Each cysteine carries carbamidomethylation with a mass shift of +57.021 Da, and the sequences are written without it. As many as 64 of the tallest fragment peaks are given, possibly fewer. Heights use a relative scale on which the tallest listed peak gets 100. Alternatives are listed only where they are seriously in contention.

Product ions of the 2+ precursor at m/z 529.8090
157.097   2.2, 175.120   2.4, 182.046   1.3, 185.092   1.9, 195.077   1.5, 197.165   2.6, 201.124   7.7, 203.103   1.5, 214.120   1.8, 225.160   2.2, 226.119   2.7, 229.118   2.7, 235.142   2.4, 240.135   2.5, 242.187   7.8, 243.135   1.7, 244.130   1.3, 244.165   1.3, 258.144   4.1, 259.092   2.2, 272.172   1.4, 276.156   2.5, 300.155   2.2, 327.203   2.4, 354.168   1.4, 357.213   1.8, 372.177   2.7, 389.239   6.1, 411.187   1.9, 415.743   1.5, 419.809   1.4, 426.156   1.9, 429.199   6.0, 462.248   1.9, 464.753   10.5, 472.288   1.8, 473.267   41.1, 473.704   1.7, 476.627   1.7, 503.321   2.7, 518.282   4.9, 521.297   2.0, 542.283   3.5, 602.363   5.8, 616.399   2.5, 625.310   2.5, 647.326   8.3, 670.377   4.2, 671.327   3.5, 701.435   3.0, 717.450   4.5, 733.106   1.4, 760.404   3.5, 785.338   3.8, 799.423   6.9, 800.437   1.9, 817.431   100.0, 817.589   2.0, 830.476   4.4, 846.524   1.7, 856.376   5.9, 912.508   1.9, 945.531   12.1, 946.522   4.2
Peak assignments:
225.16  b2-NH3
242.19  b2
243.14  internal IE
258.14  y2-H2O
259.09  internal EE
276.16  y2
300.16  internal GIE
354.17  internal IEE-H2O
372.18  internal IEE
389.24  y3
429.20  internal GIEE
464.75  y8-NH3 2+
473.27  y8 2+
518.28  y4
521.30  precursor-NH3 2+
647.33  y5
670.38  b6
760.40  y6
799.42  y7-H2O
817.43  y7
912.51  b8
945.53  y8
Candidate: IKGIEELEK
How sure: more likely than not
Lower-ranked matches: LKGIEELEK (less likely)
Neutral mass: 1057.603 Da

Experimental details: Source organism: Aquifex aeolicus. Conditions of this sample: strain: VF5; material: cells; medium: SME mineral medium with H2/CO2 and thiosulfate; time: late exponential phase; extract: soluble fraction. Digestion enzyme: trypsin. Fragmentation was carried out by HCD, with Q Exactive as the instrument.